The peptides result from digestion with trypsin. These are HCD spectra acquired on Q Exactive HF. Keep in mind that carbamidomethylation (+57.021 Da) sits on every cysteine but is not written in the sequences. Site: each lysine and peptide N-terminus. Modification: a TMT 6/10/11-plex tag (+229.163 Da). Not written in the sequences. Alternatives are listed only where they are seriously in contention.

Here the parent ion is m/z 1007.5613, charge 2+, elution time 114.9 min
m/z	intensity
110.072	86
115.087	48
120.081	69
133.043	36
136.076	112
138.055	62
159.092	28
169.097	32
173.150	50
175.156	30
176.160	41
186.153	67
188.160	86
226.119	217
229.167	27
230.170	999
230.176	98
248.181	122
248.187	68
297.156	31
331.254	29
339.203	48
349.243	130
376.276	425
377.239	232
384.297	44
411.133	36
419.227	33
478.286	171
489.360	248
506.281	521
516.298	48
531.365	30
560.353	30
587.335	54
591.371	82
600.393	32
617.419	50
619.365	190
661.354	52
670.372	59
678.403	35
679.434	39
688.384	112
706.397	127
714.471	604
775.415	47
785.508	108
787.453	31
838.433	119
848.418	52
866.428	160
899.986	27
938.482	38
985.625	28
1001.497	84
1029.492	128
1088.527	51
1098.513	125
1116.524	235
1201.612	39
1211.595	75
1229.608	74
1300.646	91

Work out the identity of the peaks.
immonium F 120.081, immonium C(cam) 133.043, immonium Y 136.076, internal-AP 169.097, internal-PQ 226.119, whole tag 230.170, internal-APQ 297.156, internal-PQI 339.203, a(1) 349.243, y(1) 376.276, b(1) 377.239, internal-SCY 411.133, a(2) 478.286, y(2) 489.360, b(2) 506.281, a(3) 591.371, y(3)-17 600.393, y(3) 617.419, b(3) 619.365, a(4) 678.403, b(4)-18 688.384, b(4) 706.397, y(4) 714.471, y(5) 785.508, a(5) 838.433, b(5)-18 848.418, b(5) 866.428, y(7) 985.625, a(6) 1001.497, b(6) 1029.492, a(7) 1088.527, b(7)-18 1098.513, b(7) 1116.524, a(8) 1201.612, b(8)-18 1211.595, b(8) 1229.608, b(9) 1300.646

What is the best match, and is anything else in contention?
FELSCYSLAPQIK 99%

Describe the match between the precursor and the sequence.
m/z (calc) = 1007.5578; error = +3.5 ppm.

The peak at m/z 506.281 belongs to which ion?
The signal at m/z 506.281 corresponds to b(2), namely the first 2 residues (FE), charge 1+.